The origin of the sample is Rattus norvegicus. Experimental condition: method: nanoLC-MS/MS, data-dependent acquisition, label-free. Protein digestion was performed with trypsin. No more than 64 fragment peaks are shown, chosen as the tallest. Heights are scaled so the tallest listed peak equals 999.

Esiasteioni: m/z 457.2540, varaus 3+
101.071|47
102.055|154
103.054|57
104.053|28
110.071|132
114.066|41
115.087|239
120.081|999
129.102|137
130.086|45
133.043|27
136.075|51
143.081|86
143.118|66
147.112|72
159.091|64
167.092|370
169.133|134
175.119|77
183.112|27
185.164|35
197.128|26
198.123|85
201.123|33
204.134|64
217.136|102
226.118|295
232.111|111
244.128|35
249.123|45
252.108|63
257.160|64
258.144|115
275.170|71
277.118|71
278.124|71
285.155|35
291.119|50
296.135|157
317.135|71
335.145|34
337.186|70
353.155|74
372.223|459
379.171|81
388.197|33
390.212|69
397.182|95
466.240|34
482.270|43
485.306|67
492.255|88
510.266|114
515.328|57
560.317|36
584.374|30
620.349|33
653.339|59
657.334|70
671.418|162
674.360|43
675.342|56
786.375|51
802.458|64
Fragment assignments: y1 (147.11), y2 (275.17), y3 (372.22), y4 (485.31), y5 (584.37), b2 (296.14), b3 (397.18), b4 (510.27), b5 (657.33), b6 (786.38), y1-H2O (129.10), y1-NH3 (130.09), y2-H2O (257.16), y2-NH3 (258.14), b2-H2O (278.12), b3-H2O (379.17), b4-H2O (492.26), a1 (167.09), a4 (482.27), internal PQ-CO (198.12), internal PQ (226.12), internal FE-CO (249.12), internal FE (277.12), immonium Q (101.07), immonium E (102.06), immonium H (110.07), immonium F (120.08)
Possible sequences:
#1 H[Carbamidomethyl]TTIFEVLPQK - 35%
#2 [Carbamidomethyl]-HTTIFEVLPQK - 35%
Too few site-determining ions to place the modification firmly.